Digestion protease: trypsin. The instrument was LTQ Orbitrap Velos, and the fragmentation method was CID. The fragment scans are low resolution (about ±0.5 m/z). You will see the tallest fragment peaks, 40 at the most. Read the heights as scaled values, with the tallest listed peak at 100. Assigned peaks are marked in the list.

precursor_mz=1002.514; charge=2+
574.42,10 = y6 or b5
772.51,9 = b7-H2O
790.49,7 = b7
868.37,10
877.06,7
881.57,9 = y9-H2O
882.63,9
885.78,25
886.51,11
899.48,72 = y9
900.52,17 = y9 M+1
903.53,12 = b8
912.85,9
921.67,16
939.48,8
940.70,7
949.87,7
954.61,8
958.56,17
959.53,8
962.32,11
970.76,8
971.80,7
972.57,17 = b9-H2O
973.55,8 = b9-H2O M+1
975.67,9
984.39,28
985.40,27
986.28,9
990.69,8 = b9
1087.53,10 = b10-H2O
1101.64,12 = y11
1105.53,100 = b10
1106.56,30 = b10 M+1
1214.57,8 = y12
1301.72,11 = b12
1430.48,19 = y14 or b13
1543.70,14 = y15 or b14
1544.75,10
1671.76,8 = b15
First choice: SYPLLSELSDPVELQVAGS
Posterior probability: 0.99
Modified residues: none
Chemical formula: C89H142N20O32
Calculated monoisotopic mass: 2003.0099 Da
Share of listed intensity explained: 60%
Protein: Alpha-1-B glycoprotein (A1BG, A0A8D0P4F3)
Residues: 493-511
Species: Sus scrofa
Precursor neutral mass: 2003.013 Da
Order not fixed by the main ion series: S1-E7, P11-V12, E13-Q15, V16-S19